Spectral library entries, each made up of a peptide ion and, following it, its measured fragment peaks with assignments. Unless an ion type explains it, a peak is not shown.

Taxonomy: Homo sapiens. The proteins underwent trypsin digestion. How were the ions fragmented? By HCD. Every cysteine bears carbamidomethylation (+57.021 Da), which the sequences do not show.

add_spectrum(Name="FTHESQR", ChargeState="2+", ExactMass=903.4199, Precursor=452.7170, data=[
    (101.071,16,"imm(Q)"),
    (110.072,399,"imm(H)"),
    (112.087,18,"imm(R-NH3)"),
    (120.081,290,"imm(F)"),
    (158.093,29,"y1-NH3+"),
    (175.120,151,"y1+"),
    (211.120,23,"TH-CO internal"),
    (216.099,22,"SQ internal"),
    (221.104,49,"TH-H2O internal"),
    (221.129,159,"a2+"),
    (231.114,17,"b2-H2O+"),
    (239.115,163,"TH internal"),
    (249.099,48,"HE-H2O internal"),
    (249.125,31,"b2+"),
    (267.110,124,"HE internal"),
    (286.152,23,"y2-NH3+"),
    (303.179,34,"y2+"),
    (319.655,25,"y5-H2O++"),
    (320.147,13,"y5-NH3++"),
    (328.661,792,"y5++"),
    (354.142,17,"HES internal"),
    (370.179,50,"y6-H2O++"),
    (373.185,21,"y3-NH3+"),
    (379.185,214,"y6++"),
    (386.184,41,"b3+"),
    (390.211,443,"y3+"),
    (482.202,20,"HESQ internal"),
    (501.244,101,"y4-H2O+"),
    (502.232,41,"y4-NH3+"),
    (519.254,1000,"y4+"),
    (638.305,16,"y5-H2O+"),
    (639.289,55,"y5-NH3+"),
    (656.314,604,"y5+"),
    (739.349,22,"y6-H2O+"),
    (740.342,14,"y6-NH3+"),
    (757.361,136,"y6+")
])
How sure: 99%

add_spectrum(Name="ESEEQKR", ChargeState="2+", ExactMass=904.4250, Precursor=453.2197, data=[
    (102.055,498,"a1+"),
    (175.119,501,"y1+"),
    (189.088,258,"a2+"),
    (199.072,323,"b2-H2O+"),
    (217.081,119,"b2+"),
    (271.658,179,"y4-H2O++"),
    (303.215,349,"y2+"),
    (328.114,236,"b3-H2O+"),
    (336.180,298,"y5-H2O++"),
    (388.698,222,"y6++"),
    (414.248,201,"y3-NH3+"),
    (431.274,688,"y3+"),
    (444.217,747,"precursor-H2O++"),
    (542.306,156,"y4-H2O+"),
    (560.316,1000,"y4+"),
    (671.351,185,"y5-H2O+"),
    (689.361,766,"y5+"),
    (776.392,382,"y6+")
])
How sure: 99%

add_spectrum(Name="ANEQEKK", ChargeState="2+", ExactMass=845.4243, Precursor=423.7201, data=[
    (101.072,108,"imm(Q)"),
    (101.108,99,"imm(K)"),
    (102.056,270,"imm(E)"),
    (129.103,1000,"y1-H2O+"),
    (130.086,299,"y1-NH3+"),
    (147.113,545,"y1+"),
    (158.093,128,"a2+"),
    (169.061,504,"b2-NH3+"),
    (186.088,704,"b2+"),
    (216.098,109,"NE-CO internal"),
    (240.098,268,"EQ-H2O internal"),
    (244.094,100,"NE internal"),
    (257.197,77,"y2-H2O+"),
    (258.109,212,"EQ internal"),
    (275.208,534,"y2+"),
    (297.119,104,"b3-H2O+"),
    (298.106,144,"b3-NH3+"),
    (315.129,175,"b3+"),
    (322.175,154,"y5-H2O++"),
    (372.152,92,"NEQ internal"),
    (379.685,168,"y6-NH3++"),
    (386.241,134,"y3-H2O+"),
    (388.202,426,"y6++"),
    (404.252,172,"y3+"),
    (415.209,227,"precursor-NH3++"),
    (443.190,109,"b4+"),
    (514.299,214,"y4-H2O+"),
    (515.282,234,"y4-NH3+"),
    (532.313,330,"y4+"),
    (643.342,344,"y5-H2O+"),
    (661.351,767,"y5+"),
    (758.368,284,"y6-NH3+"),
    (775.396,259,"y6+")
])
How sure: 99%